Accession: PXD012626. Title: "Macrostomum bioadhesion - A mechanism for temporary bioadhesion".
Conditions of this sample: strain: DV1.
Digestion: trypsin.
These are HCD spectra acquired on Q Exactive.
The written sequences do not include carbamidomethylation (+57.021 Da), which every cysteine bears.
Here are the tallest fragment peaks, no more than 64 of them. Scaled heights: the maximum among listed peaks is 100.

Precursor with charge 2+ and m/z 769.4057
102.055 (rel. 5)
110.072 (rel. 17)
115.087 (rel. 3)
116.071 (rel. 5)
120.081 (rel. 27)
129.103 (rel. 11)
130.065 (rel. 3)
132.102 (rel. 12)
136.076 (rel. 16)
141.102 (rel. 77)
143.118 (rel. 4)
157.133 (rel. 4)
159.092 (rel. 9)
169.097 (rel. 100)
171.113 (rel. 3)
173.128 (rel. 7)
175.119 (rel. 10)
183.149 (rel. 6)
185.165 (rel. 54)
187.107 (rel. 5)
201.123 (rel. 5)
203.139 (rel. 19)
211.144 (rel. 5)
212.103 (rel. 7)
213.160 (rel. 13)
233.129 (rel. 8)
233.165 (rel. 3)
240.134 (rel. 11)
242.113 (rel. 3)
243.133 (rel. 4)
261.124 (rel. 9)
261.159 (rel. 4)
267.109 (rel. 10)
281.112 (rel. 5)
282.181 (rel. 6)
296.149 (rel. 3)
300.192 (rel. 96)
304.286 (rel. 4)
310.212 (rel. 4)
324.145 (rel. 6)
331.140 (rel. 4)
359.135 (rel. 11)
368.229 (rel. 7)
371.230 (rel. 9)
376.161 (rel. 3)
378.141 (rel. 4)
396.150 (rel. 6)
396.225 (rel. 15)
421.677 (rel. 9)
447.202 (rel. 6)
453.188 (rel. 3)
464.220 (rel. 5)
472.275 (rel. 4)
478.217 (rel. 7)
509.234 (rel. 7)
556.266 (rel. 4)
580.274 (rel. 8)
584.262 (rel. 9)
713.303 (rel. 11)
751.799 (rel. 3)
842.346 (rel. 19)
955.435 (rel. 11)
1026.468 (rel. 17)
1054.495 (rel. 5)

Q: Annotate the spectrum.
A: 132.102 y1 +I | 203.139 y2 +A | 300.192 y3 +P | 371.230 y4 +A | 213.160 b2 +VL | 310.212 b3 +P | 1054.495 b8 | 282.181 y3-H2O | 185.165 a2 | 240.134 internal APA | 378.141 internal HEE-H2O | 396.150 internal HEE | 447.202 internal PYW | 453.188 internal WHE | 509.234 internal HEEI | 584.262 internal PYWH | 713.303 internal PYWHE | 842.346 internal PYWHEE | 102.055 imm. E | 110.072 imm. H | 136.076 imm. Y | 159.092 imm. W

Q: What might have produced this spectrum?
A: VLPYWHEEIAPAI, probability 99%

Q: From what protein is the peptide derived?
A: Phosphoglycerate mutase (BOX15_Mlig015371g1, A0A267EKS2), residues 169 to 181 (shared; other genes: 3).

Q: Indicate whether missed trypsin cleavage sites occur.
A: No, none.

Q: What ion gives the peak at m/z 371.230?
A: Ion y4 is the peak at m/z 371.230: the last 4 residues (APAI), charge 1+.